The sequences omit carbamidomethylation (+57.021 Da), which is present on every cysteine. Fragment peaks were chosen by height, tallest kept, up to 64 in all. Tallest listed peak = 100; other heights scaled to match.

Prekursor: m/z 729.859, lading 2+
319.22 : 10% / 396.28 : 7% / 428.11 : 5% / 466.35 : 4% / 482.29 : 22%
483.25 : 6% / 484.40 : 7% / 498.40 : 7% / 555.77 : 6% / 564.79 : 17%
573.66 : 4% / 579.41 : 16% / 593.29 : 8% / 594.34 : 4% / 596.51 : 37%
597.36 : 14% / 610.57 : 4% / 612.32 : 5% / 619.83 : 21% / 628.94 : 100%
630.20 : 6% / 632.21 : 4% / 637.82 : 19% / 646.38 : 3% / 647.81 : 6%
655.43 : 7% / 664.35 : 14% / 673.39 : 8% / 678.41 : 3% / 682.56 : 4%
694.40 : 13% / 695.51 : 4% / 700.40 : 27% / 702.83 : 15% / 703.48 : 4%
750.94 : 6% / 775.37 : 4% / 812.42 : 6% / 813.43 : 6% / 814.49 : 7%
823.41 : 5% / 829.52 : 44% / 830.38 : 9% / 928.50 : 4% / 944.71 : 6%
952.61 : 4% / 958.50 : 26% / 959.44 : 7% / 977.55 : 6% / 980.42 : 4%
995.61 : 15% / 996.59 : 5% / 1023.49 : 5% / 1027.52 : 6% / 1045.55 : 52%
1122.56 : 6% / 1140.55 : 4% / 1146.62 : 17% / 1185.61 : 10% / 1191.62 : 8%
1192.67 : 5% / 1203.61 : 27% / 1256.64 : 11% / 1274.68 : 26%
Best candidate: LAAGTTDEAFYTAK
Estimated confidence: 99%
Modified residues: none; Molecular formula: C65H99N15O23; Calculated mass: 1457.7038 Da; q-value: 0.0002; Order not fixed by the main ion series: T6-D7, A9-F10, T12-K14
Annotated peaks:
m/z 628.94: y12-H2O 2+
m/z 1045.55: y9
m/z 829.52: y7
m/z 1203.61: y11
m/z 700.40: y6
m/z 1274.68: y12
m/z 482.29: y4
m/z 637.82: y12 2+
m/z 1146.62: y10
m/z 564.79: y10-H2O 2+
m/z 664.35: y13-H2O 2+
m/z 1256.64: y12-H2O
m/z 319.22: y3
m/z 1185.61: y11-H2O
m/z 593.29: y11-H2O 2+
m/z 673.39: y13 2+
m/z 396.28: b5-H2O
m/z 1027.52: y9-H2O
m/z 977.55: b10
m/z 1122.56: b11-H2O
m/z 483.25: y4 iso1
m/z 1140.55: b11

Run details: The digesting enzyme was trypsin. Fragments were measured at unit resolution, so match them within 0.5 m/z.